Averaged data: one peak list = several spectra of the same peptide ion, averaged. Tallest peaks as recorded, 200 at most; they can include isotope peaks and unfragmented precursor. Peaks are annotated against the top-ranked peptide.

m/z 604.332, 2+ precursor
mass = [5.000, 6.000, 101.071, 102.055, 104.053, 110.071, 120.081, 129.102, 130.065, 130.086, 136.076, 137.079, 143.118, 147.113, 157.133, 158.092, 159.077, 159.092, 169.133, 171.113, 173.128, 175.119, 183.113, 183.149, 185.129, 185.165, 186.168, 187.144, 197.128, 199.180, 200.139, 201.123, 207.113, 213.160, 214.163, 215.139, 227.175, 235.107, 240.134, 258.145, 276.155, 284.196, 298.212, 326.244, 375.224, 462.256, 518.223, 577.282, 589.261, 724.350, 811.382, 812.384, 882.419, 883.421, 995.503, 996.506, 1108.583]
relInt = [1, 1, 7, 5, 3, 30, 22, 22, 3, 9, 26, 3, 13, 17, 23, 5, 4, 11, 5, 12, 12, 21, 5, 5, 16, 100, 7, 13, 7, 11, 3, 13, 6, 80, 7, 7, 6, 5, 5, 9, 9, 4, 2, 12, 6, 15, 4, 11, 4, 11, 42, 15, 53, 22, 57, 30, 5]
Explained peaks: y1 147.113; y2 276.155; y3 375.224; y4 462.256; y5 577.282; y6 724.350; y7 811.382; y8 882.419; y9 995.503; y10 1108.583; b2 213.160; b3 326.244; y1-18 129.102; y1-17 130.086; y2-18 258.145; a2 185.165; internal LA-28 157.133; internal AS 159.077; internal LA 185.129; internal LL-28 199.180; internal SF-28 207.113; internal LL 227.175; internal SF 235.107; internal LLA 298.212; imm. E 102.055; imm. F 120.081; a2+i 186.168; b2+i 214.163; y7+i 812.384; y8+i 883.421; y9+i 996.506
Interpretation: VLLASFDSVEK
Conf.: near certain
Molecular formula: C55H90N12O18; Bond coverage: 10 of 10; Protein match: Glycolate oxidase subunit GlcD (glcD, P0AEP9); Protein positions: 236-246; Organism: Escherichia coli; Order not shown by the fragments: none

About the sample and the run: Species of origin: Escherichia coli. These are HCD spectra.